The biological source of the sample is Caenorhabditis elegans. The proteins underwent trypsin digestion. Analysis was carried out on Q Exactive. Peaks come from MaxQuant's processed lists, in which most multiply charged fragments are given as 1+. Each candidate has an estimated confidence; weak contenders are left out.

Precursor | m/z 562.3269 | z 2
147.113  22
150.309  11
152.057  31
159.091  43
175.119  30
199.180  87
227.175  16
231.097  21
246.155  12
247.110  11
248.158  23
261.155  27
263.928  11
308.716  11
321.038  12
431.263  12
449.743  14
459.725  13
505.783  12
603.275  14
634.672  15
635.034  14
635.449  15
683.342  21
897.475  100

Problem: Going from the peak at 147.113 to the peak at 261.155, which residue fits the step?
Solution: The peaks are 114.042 apart, matching asparagine (N) with residue mass 114.043.

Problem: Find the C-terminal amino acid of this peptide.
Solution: K, lysine.

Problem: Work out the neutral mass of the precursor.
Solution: First m/z − 1.00728, then × 2: 1122.639 Da.

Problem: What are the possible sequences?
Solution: LLTLDHAVNK
Estimated confidence: almost certain

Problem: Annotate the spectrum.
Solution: 147.113 = y1, 261.155 = y2, 431.263 = y4, 683.342 = y6, 897.475 = y8, 505.783 = y9++, 227.175 = b2, 199.180 = a2

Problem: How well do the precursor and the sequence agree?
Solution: Theory gives m/z 562.3271; the error is then -0.4 ppm.

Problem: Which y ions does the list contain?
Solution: y1, y2, y4, y6, y8 and y9.

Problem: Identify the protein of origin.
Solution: Nucleolar GTP-binding protein 1 (nog-1, O44411), residues 542 to 551.

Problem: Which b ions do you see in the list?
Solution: b2.